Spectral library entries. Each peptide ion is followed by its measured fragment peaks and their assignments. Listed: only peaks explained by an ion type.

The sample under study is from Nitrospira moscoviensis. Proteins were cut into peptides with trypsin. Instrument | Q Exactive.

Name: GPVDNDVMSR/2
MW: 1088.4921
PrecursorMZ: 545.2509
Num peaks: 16
127.086 70 a2
155.081 100 b2
175.118 22 y1
226.155 9 a3
254.150 12 b3
312.153 4 internal PVD
369.175 6 b4
376.167 5 y3-NH3
393.192 11 y3
444.171 5 internal VDND
492.259 24 y4
516.743 8 y9 2+
607.282 9 y5
721.331 23 y6
836.352 57 y7
935.418 23 y8
ID confidence: 99%